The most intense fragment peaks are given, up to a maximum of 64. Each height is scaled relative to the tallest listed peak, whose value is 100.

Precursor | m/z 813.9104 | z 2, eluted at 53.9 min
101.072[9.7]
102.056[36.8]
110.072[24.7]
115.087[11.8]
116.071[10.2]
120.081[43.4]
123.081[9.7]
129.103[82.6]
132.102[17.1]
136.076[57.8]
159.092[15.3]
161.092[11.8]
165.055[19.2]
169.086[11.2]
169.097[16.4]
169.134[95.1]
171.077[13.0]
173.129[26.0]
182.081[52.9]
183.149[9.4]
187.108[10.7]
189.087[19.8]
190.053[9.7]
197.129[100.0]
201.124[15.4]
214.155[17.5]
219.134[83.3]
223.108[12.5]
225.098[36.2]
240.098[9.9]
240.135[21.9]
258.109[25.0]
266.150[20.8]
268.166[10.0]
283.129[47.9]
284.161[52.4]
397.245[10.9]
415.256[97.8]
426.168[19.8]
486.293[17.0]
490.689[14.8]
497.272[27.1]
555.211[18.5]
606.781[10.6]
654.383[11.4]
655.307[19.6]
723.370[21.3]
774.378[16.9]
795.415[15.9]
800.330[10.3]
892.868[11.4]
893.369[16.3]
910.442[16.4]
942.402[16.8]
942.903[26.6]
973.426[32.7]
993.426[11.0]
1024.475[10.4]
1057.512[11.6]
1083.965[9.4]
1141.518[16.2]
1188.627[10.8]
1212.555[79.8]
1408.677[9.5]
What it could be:
1. TSSYGGYKEPAAPVSI (prob. 99%)
Chemical formula: C73H111N17O25
Share of listed intensity explained: 42%
Cleavages seen: 8 of 15
Species: Mus musculus
Residues the ladder does not order: T1-S2, S3-Y4, G5-E9, P10-A11
Ion assignments:
101.072[9.7] [?]
102.056[36.8] [Imm-E]
110.072[24.7] [?]
115.087[11.8] [?]
116.071[10.2] [?]
120.081[43.4] [?]
123.081[9.7] [?]
129.103[82.6] [?]
132.102[17.1] [y1]
136.076[57.8] [Imm-Y]
159.092[15.3] [?]
161.092[11.8] [a2]
165.055[19.2] [?]
169.086[11.2] [?]
169.097[16.4] [?]
169.134[95.1] [?]
171.077[13.0] [b2-H2O]
173.129[26.0] [?]
182.081[52.9] [?]
183.149[9.4] [?]
187.108[10.7] [?]
189.087[19.8] [b2]
190.053[9.7] [?]
197.129[100.0] [?]
201.124[15.4] [y2-H2O]
214.155[17.5] [?]
219.134[83.3] [y2]
223.108[12.5] [?]
225.098[36.2] [?]
240.098[9.9] [?]
240.135[21.9] [internal PAA]
258.109[25.0] [b3-H2O]
266.150[20.8] [internal PVS-H2O]
268.166[10.0] [internal APV]
283.129[47.9] [?]
284.161[52.4] [internal PVS]
397.245[10.9] [y4-H2O]
415.256[97.8] [y4]
426.168[19.8] [?]
486.293[17.0] [y5]
490.689[14.8] [?]
497.272[27.1] [?]
555.211[18.5] [?]
606.781[10.6] [b12++]
654.383[11.4] [y7]
655.307[19.6] [b13++]
723.370[21.3] [?]
774.378[16.9] [?]
795.415[15.9] [?]
800.330[10.3] [?]
892.868[11.4] [?]
893.369[16.3] [?]
910.442[16.4] [?]
942.402[16.8] [?]
942.903[26.6] [?]
973.426[32.7] [b9]
993.426[11.0] [?]
1024.475[10.4] [?]
1057.512[11.6] [?]
1083.965[9.4] [?]
1141.518[16.2] [b11]
1188.627[10.8] [y12]
1212.555[79.8] [b12]
1408.677[9.5] [b14]

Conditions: The sample was sourced from Mus musculus. Recorded for this sample: material: brain; strain: C57BL/KS; genotype: Lepr db/+; health: lean control; time: age 15 weeks. Undigested sample; no protease applied. The technique used to fragment the peptides was HCD.